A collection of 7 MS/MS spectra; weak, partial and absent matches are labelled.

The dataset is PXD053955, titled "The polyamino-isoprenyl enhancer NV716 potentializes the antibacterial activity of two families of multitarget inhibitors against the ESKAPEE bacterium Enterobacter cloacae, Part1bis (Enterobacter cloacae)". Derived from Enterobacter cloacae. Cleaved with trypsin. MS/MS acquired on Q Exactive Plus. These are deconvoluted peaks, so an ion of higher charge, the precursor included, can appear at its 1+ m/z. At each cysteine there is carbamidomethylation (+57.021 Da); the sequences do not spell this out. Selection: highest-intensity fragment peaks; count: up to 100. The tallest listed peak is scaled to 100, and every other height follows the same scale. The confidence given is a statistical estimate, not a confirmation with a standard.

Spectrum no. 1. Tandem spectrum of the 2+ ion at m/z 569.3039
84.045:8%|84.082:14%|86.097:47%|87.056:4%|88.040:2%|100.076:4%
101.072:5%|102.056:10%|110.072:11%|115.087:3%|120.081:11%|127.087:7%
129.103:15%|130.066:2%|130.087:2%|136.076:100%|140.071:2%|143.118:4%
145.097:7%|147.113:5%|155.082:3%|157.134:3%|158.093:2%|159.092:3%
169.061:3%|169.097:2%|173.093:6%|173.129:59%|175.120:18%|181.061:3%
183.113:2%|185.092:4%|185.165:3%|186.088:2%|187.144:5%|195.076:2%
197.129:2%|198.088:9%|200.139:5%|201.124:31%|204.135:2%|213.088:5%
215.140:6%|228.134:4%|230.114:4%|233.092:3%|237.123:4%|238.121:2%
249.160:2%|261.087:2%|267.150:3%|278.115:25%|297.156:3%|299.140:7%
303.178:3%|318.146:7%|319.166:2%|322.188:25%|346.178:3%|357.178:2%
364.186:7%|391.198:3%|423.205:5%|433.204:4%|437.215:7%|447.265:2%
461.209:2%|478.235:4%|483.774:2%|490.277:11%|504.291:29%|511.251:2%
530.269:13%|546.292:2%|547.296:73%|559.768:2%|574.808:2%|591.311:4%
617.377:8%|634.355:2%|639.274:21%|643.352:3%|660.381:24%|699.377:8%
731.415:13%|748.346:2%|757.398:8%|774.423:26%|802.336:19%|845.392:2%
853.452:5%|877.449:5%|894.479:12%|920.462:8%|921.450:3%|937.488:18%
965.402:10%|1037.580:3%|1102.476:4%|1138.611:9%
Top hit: SLYNLGGSK[Carbamyl]R
ID confidence: high, 90%
Modified residues: carbamylation on K9
Molecular formula: C48H80N16O16
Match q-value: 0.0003
Residues whose order the peaks leave open: S1-L2, G7-K9
What each peak is: 175.120 is y1, 490.277 is y4, 547.296 is y5, 660.381 is y6, 774.423 is y7, 937.488 is y8, 201.124 is b2, 364.186 is b3, 478.235 is b4, 591.311 is b5, 158.093 is y1-17, 530.269 is y5-17, 643.352 is y6-17, 757.398 is y7-17, 920.462 is y8-17, 183.113 is b2-18, 346.178 is b3-18, 461.209 is b4-17, 173.129 is a2, 200.139 is internal-NL-28, 228.134 is internal-NL, 278.115 is internal-YN, 391.198 is internal-LYN, 86.097 is L/I immonium, 87.056 is N immonium, 136.076 is Y immonium

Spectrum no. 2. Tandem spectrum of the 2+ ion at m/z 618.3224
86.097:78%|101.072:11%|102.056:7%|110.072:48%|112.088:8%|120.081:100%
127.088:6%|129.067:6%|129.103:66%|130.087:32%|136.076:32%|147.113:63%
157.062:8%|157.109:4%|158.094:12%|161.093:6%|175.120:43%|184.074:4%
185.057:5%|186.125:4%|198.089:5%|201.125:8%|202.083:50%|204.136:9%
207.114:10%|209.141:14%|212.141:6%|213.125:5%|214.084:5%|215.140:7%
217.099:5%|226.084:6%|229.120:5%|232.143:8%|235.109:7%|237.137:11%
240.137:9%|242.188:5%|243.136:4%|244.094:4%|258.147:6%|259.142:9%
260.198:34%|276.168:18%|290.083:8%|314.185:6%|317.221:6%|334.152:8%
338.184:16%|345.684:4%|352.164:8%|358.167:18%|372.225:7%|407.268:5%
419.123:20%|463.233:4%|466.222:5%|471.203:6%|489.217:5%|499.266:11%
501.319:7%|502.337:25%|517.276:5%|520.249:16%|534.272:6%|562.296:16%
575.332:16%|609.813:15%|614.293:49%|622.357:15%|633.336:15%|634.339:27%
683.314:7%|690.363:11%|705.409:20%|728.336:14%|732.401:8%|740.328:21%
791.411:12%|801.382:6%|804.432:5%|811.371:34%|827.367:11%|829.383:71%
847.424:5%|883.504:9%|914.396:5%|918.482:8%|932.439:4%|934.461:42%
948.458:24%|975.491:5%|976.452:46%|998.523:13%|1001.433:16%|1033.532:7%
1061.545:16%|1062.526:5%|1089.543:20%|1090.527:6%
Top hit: RVNEN[Deamidated]NTFLK
ID confidence: very high, 98%
Modified residues: deamidation on N5
Molecular formula: C53H86N16O18
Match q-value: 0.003
Residues whose order the peaks leave open: R1-E4
What each peak is: 147.113 is y1, 260.198 is y2, 407.268 is y3, 622.357 is y5, 499.266 is b4, 614.293 is b5, 728.336 is b6, 829.383 is b7, 976.452 is b8, 1089.543 is b9, 129.103 is y1-18, 130.087 is y1-17, 242.188 is y2-18, 811.371 is b7-18, 948.458 is a8, 1061.545 is a9, 609.813 is precursor-17(2+), 86.097 is L/I immonium, 102.056 is E immonium, 112.088 is R-17 immonium, 120.081 is F immonium

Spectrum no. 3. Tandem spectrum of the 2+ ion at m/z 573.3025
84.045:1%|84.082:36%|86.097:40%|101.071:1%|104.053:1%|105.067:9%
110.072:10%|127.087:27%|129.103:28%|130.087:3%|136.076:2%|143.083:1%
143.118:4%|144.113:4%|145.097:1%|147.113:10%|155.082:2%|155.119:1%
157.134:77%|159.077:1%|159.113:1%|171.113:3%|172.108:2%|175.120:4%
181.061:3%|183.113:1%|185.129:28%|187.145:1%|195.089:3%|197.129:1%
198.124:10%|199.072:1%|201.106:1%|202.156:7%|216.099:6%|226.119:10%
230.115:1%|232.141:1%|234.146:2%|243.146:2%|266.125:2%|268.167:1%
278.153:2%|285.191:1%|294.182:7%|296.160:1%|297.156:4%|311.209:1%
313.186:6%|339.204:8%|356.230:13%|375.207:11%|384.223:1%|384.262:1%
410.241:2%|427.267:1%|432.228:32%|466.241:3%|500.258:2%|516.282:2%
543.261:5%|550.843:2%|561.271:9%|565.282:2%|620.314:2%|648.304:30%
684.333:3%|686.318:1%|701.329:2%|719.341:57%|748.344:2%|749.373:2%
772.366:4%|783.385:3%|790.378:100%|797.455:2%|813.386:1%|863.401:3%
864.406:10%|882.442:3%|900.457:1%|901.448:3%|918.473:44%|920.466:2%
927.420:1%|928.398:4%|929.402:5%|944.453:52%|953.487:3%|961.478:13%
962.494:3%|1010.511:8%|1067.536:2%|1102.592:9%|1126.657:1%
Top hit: AIK[Carbamyl]AASEGPMK
ID confidence: high, 90%
Modified residues: carbamylation on K3
Molecular formula: C48H84N14O16S
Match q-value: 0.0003
Residues whose order the peaks leave open: A1-I2
What each peak is: 147.113 is y1, 278.153 is y2, 375.207 is y3, 432.228 is y4, 561.271 is y5, 648.304 is y6, 719.341 is y7, 790.378 is y8, 961.478 is y9, 185.129 is b2, 356.230 is b3, 427.267 is b4, 129.103 is y1-18, 130.087 is y1-17, 543.261 is y5-18, 701.329 is y7-18, 772.366 is y8-18, 944.453 is y9-17, 339.204 is b3-17, 410.241 is b4-17, 157.134 is a2, 127.087 is internal-GP-28, 143.083 is internal-AA, 155.082 is internal-GP, 159.077 is internal-AS, 230.115 is internal-AAS, 243.146 is internal-K[Carbamyl]A, 285.191 is internal-IK[Carbamyl], 84.045 is E-18 immonium, 84.082 is K-17 immonium, 86.097 is L/I immonium, 104.053 is M immonium

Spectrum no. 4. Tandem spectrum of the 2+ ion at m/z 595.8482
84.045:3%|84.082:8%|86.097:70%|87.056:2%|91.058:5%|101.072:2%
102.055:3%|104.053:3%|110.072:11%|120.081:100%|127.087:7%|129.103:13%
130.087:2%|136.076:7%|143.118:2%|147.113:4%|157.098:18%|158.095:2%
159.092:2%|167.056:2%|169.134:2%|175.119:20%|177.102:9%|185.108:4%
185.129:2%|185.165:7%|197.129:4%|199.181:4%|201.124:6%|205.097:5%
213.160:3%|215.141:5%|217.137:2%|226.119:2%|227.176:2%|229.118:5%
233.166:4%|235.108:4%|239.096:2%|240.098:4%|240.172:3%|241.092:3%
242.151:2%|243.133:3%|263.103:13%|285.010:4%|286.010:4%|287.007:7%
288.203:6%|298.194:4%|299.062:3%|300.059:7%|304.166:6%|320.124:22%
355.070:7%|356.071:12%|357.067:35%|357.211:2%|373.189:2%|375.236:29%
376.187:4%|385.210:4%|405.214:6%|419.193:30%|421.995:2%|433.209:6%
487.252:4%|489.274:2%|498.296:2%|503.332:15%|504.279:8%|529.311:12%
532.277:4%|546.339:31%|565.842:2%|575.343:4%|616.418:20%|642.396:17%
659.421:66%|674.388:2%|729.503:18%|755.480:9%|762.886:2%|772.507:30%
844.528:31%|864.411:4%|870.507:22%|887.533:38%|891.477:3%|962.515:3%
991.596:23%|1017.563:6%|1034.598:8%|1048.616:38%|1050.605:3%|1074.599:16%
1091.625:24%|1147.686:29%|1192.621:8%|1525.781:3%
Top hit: VGFDILK[Carbamyl]SLR
ID confidence: high, 90%
Modified residues: carbamylation on K7
Molecular formula: C54H91N15O15
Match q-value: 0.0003
Residues whose order the peaks leave open: none
What each peak is: 175.119 is y1, 288.203 is y2, 375.236 is y3, 546.339 is y4, 659.421 is y5, 772.507 is y6, 887.533 is y7, 1034.598 is y8, 1091.625 is y9, 157.098 is b2, 304.166 is b3, 419.193 is b4, 532.277 is b5, 158.095 is y1-17, 529.311 is y4-17, 642.396 is y5-17, 755.480 is y6-17, 870.507 is y7-17, 1074.599 is y9-17, 129.103 is a2, 504.279 is a5, 177.102 is internal-GF-28, 199.181 is internal-IL-28, 201.124 is internal-SL, 205.097 is internal-GF, 227.176 is internal-IL, 229.118 is internal-DI, 235.108 is internal-FD-28, 263.103 is internal-FD, 320.124 is internal-GFD, 376.187 is internal-FDI, 433.209 is internal-GFDI, 489.274 is internal-FDIL, 86.097 is L/I immonium, 120.081 is F immonium

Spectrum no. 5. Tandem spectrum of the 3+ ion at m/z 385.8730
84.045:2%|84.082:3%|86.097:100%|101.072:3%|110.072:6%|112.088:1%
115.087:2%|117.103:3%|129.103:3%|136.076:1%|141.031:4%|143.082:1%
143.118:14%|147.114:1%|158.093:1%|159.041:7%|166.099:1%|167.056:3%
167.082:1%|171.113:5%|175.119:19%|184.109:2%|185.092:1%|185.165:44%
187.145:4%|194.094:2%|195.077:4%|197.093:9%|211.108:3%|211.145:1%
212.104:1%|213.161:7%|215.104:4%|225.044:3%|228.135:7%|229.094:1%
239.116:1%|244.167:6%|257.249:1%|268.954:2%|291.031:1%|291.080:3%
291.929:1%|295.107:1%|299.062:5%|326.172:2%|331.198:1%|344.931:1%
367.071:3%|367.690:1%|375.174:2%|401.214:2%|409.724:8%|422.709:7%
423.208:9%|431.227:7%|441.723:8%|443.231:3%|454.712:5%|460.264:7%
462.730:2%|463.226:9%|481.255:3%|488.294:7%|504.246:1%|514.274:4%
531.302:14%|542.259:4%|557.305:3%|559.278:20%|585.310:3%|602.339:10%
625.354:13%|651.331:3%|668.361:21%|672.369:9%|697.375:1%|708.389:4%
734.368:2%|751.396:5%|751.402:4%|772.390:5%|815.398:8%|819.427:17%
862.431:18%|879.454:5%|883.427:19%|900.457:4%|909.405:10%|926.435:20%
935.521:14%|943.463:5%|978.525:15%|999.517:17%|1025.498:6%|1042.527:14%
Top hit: IVQM[Oxidation]HANK[Carbamyl]R
ID confidence: high, 90%
Modified residues: oxidation on M4 and carbamylation on K8
Molecular formula: C47H82N18O14S
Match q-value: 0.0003
Residues whose order the peaks leave open: N7-K8
What each peak is: 175.119 is y1, 460.264 is y3, 531.302 is y4, 668.361 is y5, 815.398 is y6, 943.463 is y7, 1042.527 is y8, 213.161 is b2, 158.093 is y1-17, 514.274 is y4-17, 651.331 is y5-17, 326.172 is y5-17(2+), 751.396 is y6-64, 879.454 is y7-64, 926.435 is y7-17, 978.525 is y8-64, 1025.498 is y8-17, 185.165 is a2, 228.135 is internal-VQ, 375.174 is internal-VQM[Oxidation], 84.045 is Q-17 immonium, 86.097 is L/I immonium, 101.072 is Q immonium, 110.072 is H immonium, 112.088 is R-17 immonium

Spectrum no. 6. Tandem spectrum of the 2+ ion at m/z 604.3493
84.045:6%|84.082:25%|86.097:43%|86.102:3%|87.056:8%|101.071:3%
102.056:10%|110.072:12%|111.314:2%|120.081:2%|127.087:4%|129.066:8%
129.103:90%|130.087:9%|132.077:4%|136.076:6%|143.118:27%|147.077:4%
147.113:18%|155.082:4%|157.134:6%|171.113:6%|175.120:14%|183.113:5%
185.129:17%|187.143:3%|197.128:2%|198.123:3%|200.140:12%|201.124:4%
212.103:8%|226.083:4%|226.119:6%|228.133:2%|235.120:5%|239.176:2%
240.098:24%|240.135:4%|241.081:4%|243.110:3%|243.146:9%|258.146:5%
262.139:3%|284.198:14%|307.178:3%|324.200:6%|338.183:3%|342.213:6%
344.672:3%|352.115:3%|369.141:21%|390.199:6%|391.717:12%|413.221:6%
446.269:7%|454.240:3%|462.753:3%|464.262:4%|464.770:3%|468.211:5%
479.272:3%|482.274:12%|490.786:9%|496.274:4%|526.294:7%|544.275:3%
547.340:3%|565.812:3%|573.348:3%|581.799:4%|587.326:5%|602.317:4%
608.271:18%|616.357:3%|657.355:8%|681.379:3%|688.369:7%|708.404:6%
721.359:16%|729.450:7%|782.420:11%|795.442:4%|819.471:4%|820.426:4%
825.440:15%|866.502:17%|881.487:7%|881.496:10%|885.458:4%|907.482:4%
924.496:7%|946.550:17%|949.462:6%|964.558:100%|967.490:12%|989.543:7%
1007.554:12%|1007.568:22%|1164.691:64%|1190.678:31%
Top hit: LAVVHDK[Carbamyl]QVR
ID confidence: very low, 35%
What each peak is: 175.120 is y1, 573.348 is y4, 688.369 is y5, 825.440 is y6, 413.221 is y6(2+), 924.496 is y7, 462.753 is y7(2+), 185.129 is b2, 284.198 is b3, 907.482 is y7-17, 454.240 is y7-17(2+), 157.134 is a2, 84.045 is Q-17 immonium, 86.097 is L/I immonium, 101.071 is Q immonium, 110.072 is H immonium

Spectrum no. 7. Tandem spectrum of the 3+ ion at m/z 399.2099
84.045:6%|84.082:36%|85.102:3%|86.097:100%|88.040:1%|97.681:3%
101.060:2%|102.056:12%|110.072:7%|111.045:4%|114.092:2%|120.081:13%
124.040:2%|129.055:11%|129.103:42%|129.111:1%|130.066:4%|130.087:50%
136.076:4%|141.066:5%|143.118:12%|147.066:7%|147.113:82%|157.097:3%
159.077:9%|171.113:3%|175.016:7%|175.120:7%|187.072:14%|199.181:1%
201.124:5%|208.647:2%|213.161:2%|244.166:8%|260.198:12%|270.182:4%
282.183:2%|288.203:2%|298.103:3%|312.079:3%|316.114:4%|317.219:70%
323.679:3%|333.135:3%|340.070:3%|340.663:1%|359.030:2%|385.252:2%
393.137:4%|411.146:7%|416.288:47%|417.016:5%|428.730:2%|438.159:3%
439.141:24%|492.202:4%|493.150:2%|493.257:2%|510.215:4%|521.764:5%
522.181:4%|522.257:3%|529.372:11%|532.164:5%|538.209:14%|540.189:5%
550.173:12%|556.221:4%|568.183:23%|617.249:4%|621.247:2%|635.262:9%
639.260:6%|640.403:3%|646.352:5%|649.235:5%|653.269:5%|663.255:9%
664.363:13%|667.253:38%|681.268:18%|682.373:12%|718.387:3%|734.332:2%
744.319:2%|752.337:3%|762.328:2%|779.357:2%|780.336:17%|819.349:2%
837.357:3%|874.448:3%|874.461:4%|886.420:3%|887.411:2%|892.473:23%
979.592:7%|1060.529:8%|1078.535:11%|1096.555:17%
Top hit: VGEEVEIVGIK with an aluminium ion in place of three protons (+23.958 Da); the site is not settled
ID confidence: high, 90%
What each peak is: 147.113 is y1, 260.198 is y2, 317.219 is y3, 416.288 is y4, 208.647 is y4(2+), 529.372 is y5, 1096.555 is y10, 157.097 is b2, 439.141 is b4, 538.209 is b5, 667.253 is b6, 780.336 is b7, 130.087 is y1-17, 640.403 is y6-18, 1078.535 is y10-18, 762.328 is b7-18, 129.103 is a2, 411.146 is a4, 510.215 is a5, 639.260 is a6, 752.337 is a7, 143.118 is internal-GI-28, 171.113 is internal-GI, 213.161 is internal-IV, 270.182 is internal-IVG, 84.045 is E-18 immonium, 84.082 is K-17 immonium, 86.097 is L/I immonium, 102.056 is E immonium